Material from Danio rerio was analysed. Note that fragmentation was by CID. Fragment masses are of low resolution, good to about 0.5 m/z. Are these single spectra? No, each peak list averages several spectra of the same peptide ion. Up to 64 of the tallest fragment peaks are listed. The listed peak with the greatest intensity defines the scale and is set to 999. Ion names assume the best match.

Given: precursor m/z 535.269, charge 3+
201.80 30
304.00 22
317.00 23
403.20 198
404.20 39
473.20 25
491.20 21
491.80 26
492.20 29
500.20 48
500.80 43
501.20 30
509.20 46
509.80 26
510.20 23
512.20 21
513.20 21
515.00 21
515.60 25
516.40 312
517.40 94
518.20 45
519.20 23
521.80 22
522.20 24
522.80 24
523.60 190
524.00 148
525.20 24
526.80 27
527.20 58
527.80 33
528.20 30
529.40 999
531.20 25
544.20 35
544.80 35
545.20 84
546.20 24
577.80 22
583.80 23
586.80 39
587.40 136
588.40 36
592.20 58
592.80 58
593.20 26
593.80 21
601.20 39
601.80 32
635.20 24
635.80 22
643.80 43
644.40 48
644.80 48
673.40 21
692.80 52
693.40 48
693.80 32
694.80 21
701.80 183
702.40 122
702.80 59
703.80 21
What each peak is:
ion	m/z
y3	403.20
y3 M+1	404.20
y4	516.40
y4 M+1	517.40
precursor-H2O+++	529.40
b5	545.20
b5 M+1	546.20
y5	587.40
y5 M+1	588.40
b6	673.40
y12++	701.80
Peptide: SNDDLKENTAIVER (prob. 99%)
PTMs: none